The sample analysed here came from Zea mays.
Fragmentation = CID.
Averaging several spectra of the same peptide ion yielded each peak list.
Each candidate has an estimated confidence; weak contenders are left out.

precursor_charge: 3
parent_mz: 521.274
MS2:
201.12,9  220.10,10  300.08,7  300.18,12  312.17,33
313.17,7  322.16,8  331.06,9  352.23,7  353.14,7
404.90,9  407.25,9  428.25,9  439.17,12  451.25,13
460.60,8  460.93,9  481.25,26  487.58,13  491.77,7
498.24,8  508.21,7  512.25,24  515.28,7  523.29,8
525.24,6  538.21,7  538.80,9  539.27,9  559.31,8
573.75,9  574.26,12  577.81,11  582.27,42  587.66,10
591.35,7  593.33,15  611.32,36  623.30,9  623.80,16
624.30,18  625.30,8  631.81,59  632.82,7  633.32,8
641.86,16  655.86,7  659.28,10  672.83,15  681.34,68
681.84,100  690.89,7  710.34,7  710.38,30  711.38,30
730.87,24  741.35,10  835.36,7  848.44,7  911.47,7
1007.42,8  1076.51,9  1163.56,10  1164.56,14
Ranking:
#1 TVVVSDNHVVAEHR [almost certain, 99%]
Modifications: none
Elemental formula: C66H108N22O22
Calculated mass: 1560.8009 Da
Backbone bonds with an ion: 10 of 13
Order not shown by the fragments: N7-H8, A11-E12, H13-R14
Matched peaks: 300.18 [b3]; 312.17 [y2]; 481.25 [y8^2]; 487.58 [y13^3]; 512.25 [y4]; 573.75 [y10-17^2]; 574.26 [y10-17^2 M+1]; 582.27 [y10^2]; 611.32 [y5]; 623.30 [y11-17^2]; 631.81 [y11^2]; 672.83 [y12-17^2]; 681.34 [y12^2]; 681.84 [y12^2 M+1]; 710.38 [y6]; 730.87 [y13^2]; 1076.51 [y9]